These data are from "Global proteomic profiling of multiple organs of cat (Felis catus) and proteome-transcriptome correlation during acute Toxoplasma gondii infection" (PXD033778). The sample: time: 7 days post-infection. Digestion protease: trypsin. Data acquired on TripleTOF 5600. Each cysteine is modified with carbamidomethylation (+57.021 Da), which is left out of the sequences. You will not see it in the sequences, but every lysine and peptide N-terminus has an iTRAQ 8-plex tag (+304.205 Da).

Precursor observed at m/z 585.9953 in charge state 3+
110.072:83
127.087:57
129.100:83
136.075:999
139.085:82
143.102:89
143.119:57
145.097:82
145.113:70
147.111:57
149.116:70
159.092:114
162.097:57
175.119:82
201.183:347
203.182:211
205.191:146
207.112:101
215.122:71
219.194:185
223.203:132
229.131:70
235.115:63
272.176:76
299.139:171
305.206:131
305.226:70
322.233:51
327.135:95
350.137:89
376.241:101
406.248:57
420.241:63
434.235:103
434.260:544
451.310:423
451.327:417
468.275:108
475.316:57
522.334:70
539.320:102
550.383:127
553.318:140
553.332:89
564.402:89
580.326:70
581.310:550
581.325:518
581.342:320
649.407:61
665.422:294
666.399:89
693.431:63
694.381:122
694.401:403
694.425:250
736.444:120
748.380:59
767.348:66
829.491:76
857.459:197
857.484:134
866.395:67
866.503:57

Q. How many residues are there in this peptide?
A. Its length is 9 residues.

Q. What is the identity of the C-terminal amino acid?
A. That is lysine (K).

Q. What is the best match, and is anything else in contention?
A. EFIYYADVK
Confidence: confident

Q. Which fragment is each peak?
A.
ion	m/z
immonium Y	136.075
b1	434.260
y1	451.310
y2	550.383
a2	553.332
precursor-NH3+++	580.326
b2	581.325
y3	665.422
a3	666.399
b3	694.401
y4	736.444
b4	857.459

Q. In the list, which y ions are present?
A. y1, y2, y3 and y4.

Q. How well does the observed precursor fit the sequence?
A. The calculated m/z is 585.9974, so the error is -3.6 ppm.

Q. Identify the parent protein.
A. small monomeric GTPase (RAB9A, A0ABI7VY79), residues 172 to 180; number of other genes with the same peptide: 1.